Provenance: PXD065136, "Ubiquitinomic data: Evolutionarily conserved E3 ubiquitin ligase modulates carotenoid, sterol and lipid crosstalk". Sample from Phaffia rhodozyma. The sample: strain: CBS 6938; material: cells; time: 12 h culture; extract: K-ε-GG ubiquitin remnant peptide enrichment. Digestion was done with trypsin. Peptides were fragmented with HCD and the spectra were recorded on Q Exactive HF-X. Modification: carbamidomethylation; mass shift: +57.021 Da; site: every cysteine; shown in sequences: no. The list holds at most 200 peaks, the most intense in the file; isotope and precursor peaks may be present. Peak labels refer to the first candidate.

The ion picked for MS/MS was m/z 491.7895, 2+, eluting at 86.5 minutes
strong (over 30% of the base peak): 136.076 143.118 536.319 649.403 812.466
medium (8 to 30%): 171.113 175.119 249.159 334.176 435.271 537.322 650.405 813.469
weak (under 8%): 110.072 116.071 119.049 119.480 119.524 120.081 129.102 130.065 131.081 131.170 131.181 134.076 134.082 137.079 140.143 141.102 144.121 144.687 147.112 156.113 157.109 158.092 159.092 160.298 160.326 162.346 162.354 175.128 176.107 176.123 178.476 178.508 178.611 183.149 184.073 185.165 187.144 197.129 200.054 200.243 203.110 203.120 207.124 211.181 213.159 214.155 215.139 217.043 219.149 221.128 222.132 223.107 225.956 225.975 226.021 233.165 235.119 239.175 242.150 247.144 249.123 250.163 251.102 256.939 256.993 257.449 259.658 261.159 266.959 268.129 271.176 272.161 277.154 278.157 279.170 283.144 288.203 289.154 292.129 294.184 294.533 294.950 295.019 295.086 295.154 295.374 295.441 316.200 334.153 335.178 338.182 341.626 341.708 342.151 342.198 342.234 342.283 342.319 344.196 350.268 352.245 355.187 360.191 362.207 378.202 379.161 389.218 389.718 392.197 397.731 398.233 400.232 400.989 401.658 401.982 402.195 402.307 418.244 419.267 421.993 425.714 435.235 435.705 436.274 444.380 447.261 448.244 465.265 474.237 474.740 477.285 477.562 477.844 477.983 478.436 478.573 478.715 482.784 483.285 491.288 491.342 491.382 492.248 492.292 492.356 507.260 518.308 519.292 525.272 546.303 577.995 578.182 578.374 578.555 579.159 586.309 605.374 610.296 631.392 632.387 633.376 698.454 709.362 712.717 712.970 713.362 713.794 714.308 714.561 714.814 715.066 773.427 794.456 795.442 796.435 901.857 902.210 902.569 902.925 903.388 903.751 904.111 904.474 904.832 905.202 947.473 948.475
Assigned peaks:
- 120.081: Imm-F
- 136.076: Imm-Y
- 137.079: Imm-Y isotope
- 143.118: a2
- 144.121: a2 isotope
- 157.109: y1-H2O
- 158.092: y1-NH3
- 171.113: b2
- 175.119: y1
- 176.123: y1 isotope
- 187.144: internal LT-CO
- 197.129: internal LT-H2O
- 215.139: internal LT
- 221.128: internal TF-CO
- 222.132: internal TF-CO isotope
- 233.165: internal FL-CO
- 249.123: internal TF
- 249.159: internal LY-CO
- 250.163: internal LY-CO isotope
- 259.658: y4-H2O++
- 261.159: internal FL
- 271.176: y2-NH3
- 277.154: internal LY
- 278.157: internal LY isotope
- 288.203: y2
- 316.200: y5-H2O++
- 334.176: b3
- 335.178: b3 isotope
- 344.196: internal LTF-H2O
- 360.191: internal YLT-H2O
- 362.207: internal LTF
- 378.202: internal YLT
- 397.731: y6-H2O++
- 398.233: y6-H2O++ isotope
- 418.244: y3-NH3
- 419.267: a4
- 435.271: y3
- 436.274: y3 isotope
- 447.261: b4
- 482.784: precursor-H2O++
- 483.285: precursor-H2O++ isotope
- 491.288: internal LYLT
- 518.308: y4-H2O
- 519.292: y4-NH3
- 525.272: internal YLTF
- 536.319: y4
- 537.322: y4 isotope
- 631.392: y5-H2O
- 649.403: y5
- 650.405: y5 isotope
- 794.456: y6-H2O
- 795.442: y6-NH3
- 812.466: y6
- 813.469: y6 isotope
Peptide: GLYLTFLR (confidence 0.99)
Mods: none; Precursor error: -0.3 ppm; Explained intensity: 78%; Bond coverage: 6 of 7; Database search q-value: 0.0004; Protein match: Noc2-domain-containing protein (A0A0F7SXM1); Protein positions: 428-435; Organism: Phaffia rhodozyma; Precursor neutral mass: 981.564 Da